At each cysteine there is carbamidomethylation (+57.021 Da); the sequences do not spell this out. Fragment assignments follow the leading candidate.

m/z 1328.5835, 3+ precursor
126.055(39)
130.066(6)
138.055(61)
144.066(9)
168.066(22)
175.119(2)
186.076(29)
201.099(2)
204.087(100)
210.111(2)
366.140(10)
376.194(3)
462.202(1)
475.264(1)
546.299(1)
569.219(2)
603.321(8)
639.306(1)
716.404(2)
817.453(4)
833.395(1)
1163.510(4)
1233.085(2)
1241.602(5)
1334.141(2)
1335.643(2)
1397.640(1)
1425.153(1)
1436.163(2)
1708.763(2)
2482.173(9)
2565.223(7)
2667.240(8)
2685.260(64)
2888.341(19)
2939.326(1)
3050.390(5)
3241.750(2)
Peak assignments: {"175.119": "y1", "376.194": "y3", "475.264": "y4", "546.299": "y5", "603.321": "y6", "716.404": "y7", "817.453": "y8", "462.202": "b4", "833.395": "b7", "1163.510": "b10", "138.055": "ox HexNAc fragment", "144.066": "ox HexNAc fragment", "168.066": "ox HexNAc-2H2O", "186.076": "ox HexNAc-H2O", "204.087": "ox HexNAc", "366.140": "ox HexHexNAc", "1241.602": "Y0^2", "2482.173": "Y0", "2685.260": "Y1", "2888.341": "Y2", "3050.390": "Y3"}
Best candidate: CSLTGKWTNDLGSN[Glycan:HexNAc5Hex3]MTIGAVNSR [highly likely]
Mass error: -0.2 ppm | Backbone bonds with an ion: 10 of 22 | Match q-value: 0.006 | From protein: Avidin (AVD, P02701) | Position in protein: 28-50 | Organism: Gallus gallus | Stretches of unproven order: C1-T4, G5-W7, T8-D10, L11-M15, N21-S22

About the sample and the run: The sample was taken from Homo sapiens. Recorded for this sample: strain: HEK293T; material: cell lysate pulldown; extract: neutravidin affinity pulldown. The proteins were cleaved with trypsin. Recorded on Orbitrap Exploris 480. Processing: isotope clusters collapsed and converted to charge 1; other peaks left as measured.